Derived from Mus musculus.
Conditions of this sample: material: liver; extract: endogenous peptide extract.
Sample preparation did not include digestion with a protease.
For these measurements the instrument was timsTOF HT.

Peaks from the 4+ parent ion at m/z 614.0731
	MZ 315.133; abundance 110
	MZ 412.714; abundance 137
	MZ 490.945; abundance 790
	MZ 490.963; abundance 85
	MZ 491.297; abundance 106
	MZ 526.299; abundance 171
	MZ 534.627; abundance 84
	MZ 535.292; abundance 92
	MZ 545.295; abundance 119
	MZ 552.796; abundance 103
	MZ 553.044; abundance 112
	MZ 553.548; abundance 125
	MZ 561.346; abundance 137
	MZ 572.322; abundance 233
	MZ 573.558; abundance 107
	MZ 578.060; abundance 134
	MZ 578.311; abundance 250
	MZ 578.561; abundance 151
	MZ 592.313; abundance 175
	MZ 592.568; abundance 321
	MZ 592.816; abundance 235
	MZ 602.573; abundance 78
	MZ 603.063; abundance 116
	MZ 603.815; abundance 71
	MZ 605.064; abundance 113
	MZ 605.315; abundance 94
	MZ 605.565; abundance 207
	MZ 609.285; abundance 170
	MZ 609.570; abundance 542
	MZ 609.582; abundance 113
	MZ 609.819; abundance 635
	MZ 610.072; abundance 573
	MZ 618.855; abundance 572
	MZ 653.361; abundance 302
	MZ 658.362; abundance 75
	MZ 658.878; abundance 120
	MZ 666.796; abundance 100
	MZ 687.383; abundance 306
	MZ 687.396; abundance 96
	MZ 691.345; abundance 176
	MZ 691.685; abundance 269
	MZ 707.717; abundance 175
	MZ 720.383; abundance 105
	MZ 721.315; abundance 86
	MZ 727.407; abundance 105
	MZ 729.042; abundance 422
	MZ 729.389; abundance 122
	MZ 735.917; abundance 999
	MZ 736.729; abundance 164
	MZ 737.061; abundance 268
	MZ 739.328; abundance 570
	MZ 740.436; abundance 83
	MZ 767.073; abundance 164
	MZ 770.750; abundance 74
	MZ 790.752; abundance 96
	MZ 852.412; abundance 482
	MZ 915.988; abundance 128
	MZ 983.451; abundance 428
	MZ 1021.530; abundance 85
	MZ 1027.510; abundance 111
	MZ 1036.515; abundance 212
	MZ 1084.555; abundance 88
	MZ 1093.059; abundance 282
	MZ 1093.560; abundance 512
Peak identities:
735.917 y14^2+
490.945 y14^3+
609.819 prec-17^4+
610.072 prec-17^4+ isotope
618.855 y12^2+
739.328 b7
609.570 prec-18^4+
1093.560 b21^2+ isotope
852.412 b8
983.451 b9
729.042 b21^3+
592.568 y22^4+ isotope
687.383 y13^2+
653.361 y18^3+
1093.059 b21^2+
691.685 b20^3+ isotope
737.061 y20^3+ isotope
578.311 y21^4+ isotope
592.816 y22^4+ 2nd isotope
572.322 y16^3+
1036.515 b20^2+
691.345 b20^3+
592.313 y22^4+
707.717 y19^3+
526.299 y5
609.285 b11^2+
736.729 y20^3+
578.561 y21^4+ 2nd isotope
561.346 y11^2+
578.060 y21^4+
553.044 y20^4+ isotope
1027.510 b20-18^2+
315.133 b4-18
727.407 y14-17^2+
552.796 y20^4+
666.796 b12^2+
1084.555 b21-17^2+
721.315 b7-18
534.627 y15^3+
Putative peptide: SGTSYKDLMPHDLARAALSGLLH
Match confidence: 0.99
Modified residues: none
Chemical formula: C107H173N31O33S
Mass error: +4.1 ppm
Bond coverage: 14 of 22
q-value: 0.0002
Observed mass: 2452.263 Da